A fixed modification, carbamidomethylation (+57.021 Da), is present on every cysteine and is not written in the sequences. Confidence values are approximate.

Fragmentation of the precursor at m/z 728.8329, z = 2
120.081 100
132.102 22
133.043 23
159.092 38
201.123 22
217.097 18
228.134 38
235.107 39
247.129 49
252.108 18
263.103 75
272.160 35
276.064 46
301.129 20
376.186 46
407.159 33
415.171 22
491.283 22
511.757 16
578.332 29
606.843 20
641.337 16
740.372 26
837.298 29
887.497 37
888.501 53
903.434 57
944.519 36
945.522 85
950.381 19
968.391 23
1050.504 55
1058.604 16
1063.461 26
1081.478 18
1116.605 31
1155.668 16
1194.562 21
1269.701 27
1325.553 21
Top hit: FDLINHYFCDL
Posterior probability: 0.99
Next best: nothing close
Modified residues: only the fixed ones | Calculated mass: 1455.6493 Da | Error: +1.3 ppm | Explained intensity: 59% | Backbone bonds with an ion: 8 of 10 | Precursor neutral mass: 1455.651 Da | Cleavage: one end was not made by the enzyme
Assigned peaks: 120.081 imm. F, 263.103 b(2), 903.434 b(7), 1050.504 b(8), 247.129 y(2), 276.064 internal CD, 376.186 b(3), 235.107 a(2), 228.134 internal IN, 407.159 y(3), 1063.461 y(8)-H2O, 740.372 b(6), 968.391 y(7), 133.043 imm. C(cam), 415.171 internal NHY, 132.102 y(1), 1194.562 y(9), 1325.553 b(10), 301.129 internal HY, 950.381 y(7)-H2O, 252.108 internal NH, 1081.478 y(8)

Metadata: Conditions of this sample: run type: standard; material: synthetic tryptic peptide pool. Note that the data were acquired on Orbitrap Fusion ETD with HCD fragmentation. The sample consists of synthetic peptides.